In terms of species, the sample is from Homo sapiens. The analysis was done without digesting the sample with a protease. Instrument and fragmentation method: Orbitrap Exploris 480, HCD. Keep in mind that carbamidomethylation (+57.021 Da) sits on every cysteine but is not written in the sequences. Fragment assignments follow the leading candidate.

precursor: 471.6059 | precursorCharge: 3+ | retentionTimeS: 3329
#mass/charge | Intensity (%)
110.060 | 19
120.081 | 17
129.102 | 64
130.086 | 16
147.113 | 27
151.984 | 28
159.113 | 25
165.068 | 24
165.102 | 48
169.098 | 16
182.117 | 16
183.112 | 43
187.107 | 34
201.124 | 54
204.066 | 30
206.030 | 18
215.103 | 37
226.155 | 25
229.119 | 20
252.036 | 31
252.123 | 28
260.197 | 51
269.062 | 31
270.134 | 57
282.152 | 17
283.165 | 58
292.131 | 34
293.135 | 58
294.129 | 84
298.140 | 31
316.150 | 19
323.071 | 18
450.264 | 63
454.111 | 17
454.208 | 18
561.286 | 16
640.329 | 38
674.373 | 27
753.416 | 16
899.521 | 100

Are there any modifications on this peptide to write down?
No modifications to list.

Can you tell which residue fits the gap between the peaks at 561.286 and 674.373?
A residue mass of 113.084, that of leucine or isoleucine (L/I), matches the observed gap of 113.087.

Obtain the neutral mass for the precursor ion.
Mass (neutral) 1411.796 Da, computed as (m/z − 1.00728) × 3.

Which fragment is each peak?
129.102 -> y1-18, 130.086 -> y1-17, 147.113 -> y1, 187.107 -> a2, 215.103 -> b2, 260.197 -> y2, 298.140 -> int DIS-18, 316.150 -> int DIS, 450.264 -> y8(2+), 561.286 -> y5, 640.329 -> int PKIEGD, 674.373 -> y6, 899.521 -> y8

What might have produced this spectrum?
VDISVPKIEGDLK (confidence 99%)

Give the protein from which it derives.
Neuroblast differentiation-associated protein AHNAK (AHNAK, Q09666), residues 5148 to 5160.

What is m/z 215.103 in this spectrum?
At m/z 215.103 the ion is b2, which denotes the first 2 residues (VD), charge 1+.

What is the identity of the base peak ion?
Peak m/z 899.521 -> y8: the last 8 residues (PKIEGDLK), charge 1+.